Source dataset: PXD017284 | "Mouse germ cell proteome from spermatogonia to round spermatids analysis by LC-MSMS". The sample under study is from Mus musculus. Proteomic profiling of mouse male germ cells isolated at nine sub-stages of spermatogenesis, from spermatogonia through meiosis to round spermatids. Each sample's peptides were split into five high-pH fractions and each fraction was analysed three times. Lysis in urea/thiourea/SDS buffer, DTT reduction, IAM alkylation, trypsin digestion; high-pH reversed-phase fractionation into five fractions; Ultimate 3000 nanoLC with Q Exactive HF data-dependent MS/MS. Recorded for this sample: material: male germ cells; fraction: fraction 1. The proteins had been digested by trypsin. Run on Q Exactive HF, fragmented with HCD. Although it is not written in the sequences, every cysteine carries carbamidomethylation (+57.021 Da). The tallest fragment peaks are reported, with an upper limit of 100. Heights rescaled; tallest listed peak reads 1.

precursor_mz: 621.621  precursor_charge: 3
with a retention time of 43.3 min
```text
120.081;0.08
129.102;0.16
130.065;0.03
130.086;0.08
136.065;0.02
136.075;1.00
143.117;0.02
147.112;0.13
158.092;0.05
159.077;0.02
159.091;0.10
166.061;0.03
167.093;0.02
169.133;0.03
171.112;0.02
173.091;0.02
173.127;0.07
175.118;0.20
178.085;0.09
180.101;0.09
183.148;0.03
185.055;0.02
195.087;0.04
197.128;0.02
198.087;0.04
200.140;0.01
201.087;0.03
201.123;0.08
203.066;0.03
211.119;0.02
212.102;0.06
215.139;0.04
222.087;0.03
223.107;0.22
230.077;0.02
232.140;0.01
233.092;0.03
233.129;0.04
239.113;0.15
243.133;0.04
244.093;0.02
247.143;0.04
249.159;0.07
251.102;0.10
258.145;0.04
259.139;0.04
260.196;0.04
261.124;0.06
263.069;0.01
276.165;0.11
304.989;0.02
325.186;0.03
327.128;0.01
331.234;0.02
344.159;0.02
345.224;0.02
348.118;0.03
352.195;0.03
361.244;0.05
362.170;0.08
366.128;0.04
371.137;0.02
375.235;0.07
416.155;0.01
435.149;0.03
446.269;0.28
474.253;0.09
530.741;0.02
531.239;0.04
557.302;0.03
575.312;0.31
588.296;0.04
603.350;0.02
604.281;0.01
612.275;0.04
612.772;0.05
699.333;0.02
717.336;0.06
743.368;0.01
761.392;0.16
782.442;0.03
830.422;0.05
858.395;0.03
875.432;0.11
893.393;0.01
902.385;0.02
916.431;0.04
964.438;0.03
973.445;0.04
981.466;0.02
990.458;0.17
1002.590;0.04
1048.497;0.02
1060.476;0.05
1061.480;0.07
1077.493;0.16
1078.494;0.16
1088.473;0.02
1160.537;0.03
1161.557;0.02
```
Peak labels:
y1-H2O: 129.102
y1-NH3: 130.086
Imm-Y: 136.075
y1: 147.112
a2: 173.127
y3-H2O^2: 180.101
b2: 201.123
y2-H2O: 258.145
b6^2: 344.159
SYD-H2O internal: 348.118
SYD internal: 366.128
YDH internal: 416.155
y4: 474.253
y5: 588.296
y6-H2O: 699.333
y6: 717.336
y7: 830.422
b8: 902.385
y9: 1048.497
Best match: LSYDHAQSMIENPTEK
P(correct): 99%
Molecular formula: C79H123N21O29S
Monoisotopic mass: 1861.8516 Da
Matched intensity: 31%
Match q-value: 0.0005
From protein: DIS3-like exonuclease 2 (Dis3l2, Q8CI75)
Position in protein: 490-505